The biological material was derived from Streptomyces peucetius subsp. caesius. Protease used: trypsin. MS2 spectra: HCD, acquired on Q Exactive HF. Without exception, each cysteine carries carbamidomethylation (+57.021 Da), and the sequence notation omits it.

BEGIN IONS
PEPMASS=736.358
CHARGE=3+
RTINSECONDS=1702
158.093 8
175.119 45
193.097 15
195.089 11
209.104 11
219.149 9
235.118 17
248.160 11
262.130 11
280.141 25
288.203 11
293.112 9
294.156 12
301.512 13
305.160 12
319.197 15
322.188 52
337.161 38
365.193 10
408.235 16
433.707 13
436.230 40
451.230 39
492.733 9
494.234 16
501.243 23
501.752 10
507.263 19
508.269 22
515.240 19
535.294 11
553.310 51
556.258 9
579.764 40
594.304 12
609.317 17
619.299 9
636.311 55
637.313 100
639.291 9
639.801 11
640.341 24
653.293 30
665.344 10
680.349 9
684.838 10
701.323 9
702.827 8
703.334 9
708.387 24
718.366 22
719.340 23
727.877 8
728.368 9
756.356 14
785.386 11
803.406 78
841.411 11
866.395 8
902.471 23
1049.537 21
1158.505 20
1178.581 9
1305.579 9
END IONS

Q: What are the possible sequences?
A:
1. KRHEEEGYEFVYSPHATK: confident

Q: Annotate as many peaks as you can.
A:
- y7, 803.406
- y5, 553.310
- b9^2+, 579.764
- b10^2+, 653.293
- y6, 640.341
- y8, 902.471
- y9, 1049.537
- b9, 1158.505
- b8^2+, 515.240
- y3, 319.197
- b7^2+, 433.707
- y2, 248.160
- y5-H2O, 535.294
- y7-H2O, 785.386
- b5, 680.349
- y10, 1178.581
- b10, 1305.579
- b11^2+ M+1, 703.334
- b11^2+, 702.827